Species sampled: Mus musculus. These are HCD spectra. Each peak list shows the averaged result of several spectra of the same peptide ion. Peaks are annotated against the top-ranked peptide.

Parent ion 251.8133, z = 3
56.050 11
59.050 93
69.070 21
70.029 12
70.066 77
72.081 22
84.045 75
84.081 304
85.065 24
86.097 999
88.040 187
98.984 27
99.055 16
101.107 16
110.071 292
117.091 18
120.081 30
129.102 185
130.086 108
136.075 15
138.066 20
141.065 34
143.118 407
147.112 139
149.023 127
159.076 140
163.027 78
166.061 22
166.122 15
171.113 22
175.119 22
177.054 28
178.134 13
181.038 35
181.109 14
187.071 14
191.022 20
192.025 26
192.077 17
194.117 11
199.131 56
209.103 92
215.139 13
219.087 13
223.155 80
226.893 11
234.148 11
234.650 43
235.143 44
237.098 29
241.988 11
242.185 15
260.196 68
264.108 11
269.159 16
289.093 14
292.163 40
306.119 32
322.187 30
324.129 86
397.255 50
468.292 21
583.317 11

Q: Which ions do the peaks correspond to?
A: Imm-L/I = 86.097; a2 = 143.118; Imm-K-NH3 = 84.081; Imm-H = 110.071; Imm-D = 88.040; y1-H2O = 129.102; internal DA-CO = 159.076; y1 = 147.112; y1-NH3 = 130.086; internal AH = 209.103; internal DAH = 324.129; y2 = 260.196; y3^2+ = 199.131; y3 = 397.255; y4^2+ = 234.650; y5^2+ = 292.163; internal AHL = 322.187; b2 = 171.113; y4 = 468.292; Imm-K = 101.107; y2-H2O = 242.185; internal DA = 187.071; internal AH-CO = 181.109; y5 = 583.317

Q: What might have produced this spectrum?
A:
  GLDAHLK | 0.99

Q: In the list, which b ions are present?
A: b2.